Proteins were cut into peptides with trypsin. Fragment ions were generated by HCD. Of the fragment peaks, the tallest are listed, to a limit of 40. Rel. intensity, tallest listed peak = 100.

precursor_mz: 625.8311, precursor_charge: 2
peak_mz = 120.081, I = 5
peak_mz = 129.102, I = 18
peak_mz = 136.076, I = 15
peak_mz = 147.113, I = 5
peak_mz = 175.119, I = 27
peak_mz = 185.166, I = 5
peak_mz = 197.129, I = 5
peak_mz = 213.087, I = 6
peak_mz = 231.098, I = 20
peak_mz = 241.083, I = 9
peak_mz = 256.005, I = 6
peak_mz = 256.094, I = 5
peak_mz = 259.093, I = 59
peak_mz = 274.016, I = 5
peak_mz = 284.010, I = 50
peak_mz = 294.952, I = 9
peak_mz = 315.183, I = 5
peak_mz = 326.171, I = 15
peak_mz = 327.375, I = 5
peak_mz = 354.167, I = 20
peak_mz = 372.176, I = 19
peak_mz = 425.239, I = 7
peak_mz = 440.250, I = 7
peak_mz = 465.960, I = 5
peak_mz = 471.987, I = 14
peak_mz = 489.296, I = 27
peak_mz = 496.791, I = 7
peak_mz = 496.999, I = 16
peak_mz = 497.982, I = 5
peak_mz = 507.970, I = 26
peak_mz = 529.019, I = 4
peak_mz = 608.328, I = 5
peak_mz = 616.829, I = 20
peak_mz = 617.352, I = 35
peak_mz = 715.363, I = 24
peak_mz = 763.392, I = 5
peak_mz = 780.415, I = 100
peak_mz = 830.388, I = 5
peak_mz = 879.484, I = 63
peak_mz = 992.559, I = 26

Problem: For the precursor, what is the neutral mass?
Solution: The calculation (m/z − 1.00728) × 2 returns 1249.648 Da.

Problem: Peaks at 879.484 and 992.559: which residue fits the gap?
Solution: The step is 113.075; leucine or isoleucine (L/I) has residue mass 113.084 and matches it.

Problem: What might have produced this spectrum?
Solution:
1. EEIVYQWKR | very strong, 99%

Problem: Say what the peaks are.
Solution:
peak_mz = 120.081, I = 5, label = ?
peak_mz = 129.102, I = 18, label = ?
peak_mz = 136.076, I = 15, label = immonium Y
peak_mz = 147.113, I = 5, label = ?
peak_mz = 175.119, I = 27, label = y1
peak_mz = 185.166, I = 5, label = ?
peak_mz = 197.129, I = 5, label = ?
peak_mz = 213.087, I = 6, label = ?
peak_mz = 231.098, I = 20, label = a2
peak_mz = 241.083, I = 9, label = b2-H2O
peak_mz = 256.005, I = 6, label = ?
peak_mz = 256.094, I = 5, label = ?
peak_mz = 259.093, I = 59, label = b2
peak_mz = 274.016, I = 5, label = ?
peak_mz = 284.010, I = 50, label = ?
peak_mz = 294.952, I = 9, label = ?
peak_mz = 315.183, I = 5, label = internal-WK
peak_mz = 326.171, I = 15, label = ?
peak_mz = 327.375, I = 5, label = ?
peak_mz = 354.167, I = 20, label = b3-H2O
peak_mz = 372.176, I = 19, label = b3
peak_mz = 425.239, I = 7, label = ?
peak_mz = 440.250, I = 7, label = y6++
peak_mz = 465.960, I = 5, label = ?
peak_mz = 471.987, I = 14, label = ?
peak_mz = 489.296, I = 27, label = y3
peak_mz = 496.791, I = 7, label = y7++
peak_mz = 496.999, I = 16, label = ?
peak_mz = 497.982, I = 5, label = ?
peak_mz = 507.970, I = 26, label = ?
peak_mz = 529.019, I = 4, label = ?
peak_mz = 608.328, I = 5, label = ?
peak_mz = 616.829, I = 20, label = parent-H2O++
peak_mz = 617.352, I = 35, label = y4
peak_mz = 715.363, I = 24, label = ?
peak_mz = 763.392, I = 5, label = y5-NH3
peak_mz = 780.415, I = 100, label = y5
peak_mz = 830.388, I = 5, label = ?
peak_mz = 879.484, I = 63, label = y6
peak_mz = 992.559, I = 26, label = y7

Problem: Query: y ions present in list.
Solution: y1, y3, y4, y5, y6 and y7.

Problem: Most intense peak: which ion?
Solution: The peak at m/z 780.415 belongs to y5, i.e. the last 5 residues (YQWKR), charge 1+.

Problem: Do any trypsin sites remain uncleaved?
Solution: Yes: after K8 (1 in all).